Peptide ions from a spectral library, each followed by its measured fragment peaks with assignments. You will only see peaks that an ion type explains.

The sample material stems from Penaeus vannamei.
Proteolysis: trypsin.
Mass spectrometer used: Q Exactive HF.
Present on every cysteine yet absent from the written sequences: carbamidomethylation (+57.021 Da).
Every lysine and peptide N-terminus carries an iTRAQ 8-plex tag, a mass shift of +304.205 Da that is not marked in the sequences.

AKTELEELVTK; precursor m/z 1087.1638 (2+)
451.316; 1.00 y1
552.365; 0.84 y2
705.407; 0.64 b7²⁺
761.948; 0.55 b8²⁺
376.246; 0.48 b1
808.550; 0.33 b2
1621.964; 0.31 b9
1409.808; 0.24 b7
651.434; 0.23 y3
811.484; 0.22 b9²⁺
1522.894; 0.21 b8
640.885; 0.18 b6²⁺
1078.158; 0.18 precursor-H2O²⁺
1038.641; 0.18 b4
1280.773; 0.17 b6
764.518; 0.17 y4
1365.781; 0.16 y9
853.006; 0.15 b10-H2O²⁺
893.563; 0.13 y5
899.545; 0.12 y10²⁺
1151.730; 0.11 b5
Conf.: 99%

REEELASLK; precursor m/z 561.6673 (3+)
451.315; 1.00 y1
424.723; 0.47 b4²⁺
481.264; 0.42 b5²⁺
516.783; 0.38 b6²⁺
305.209; 0.33 tag ion
551.294; 0.32 b7-H2O²⁺
651.431; 0.22 y3
704.462; 0.21 y4-H2O
564.398; 0.16 y2
848.443; 0.14 b4
360.200; 0.13 b3²⁺
722.467; 0.11 y4
1101.587; 0.09 b7-H2O
961.520; 0.09 b5
831.414; 0.09 b4-NH3
1032.566; 0.08 b6
Conf.: 99%

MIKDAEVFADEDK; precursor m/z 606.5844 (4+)
648.873; 1.00 b6²⁺
698.408; 0.44 b7²⁺
451.315; 0.38 y1
548.835; 0.35 b4²⁺
566.344; 0.30 y2
584.351; 0.21 b5²⁺
436.251; 0.16 b1
491.319; 0.16 b3²⁺
810.412; 0.15 y4
771.945; 0.10 b8²⁺
102.055; 0.10 immonium E
695.385; 0.09 y3
881.452; 0.08 y5
548.335; 0.08 y2-H2O
334.140; 0.06 int(FAD)
Conf.: 99%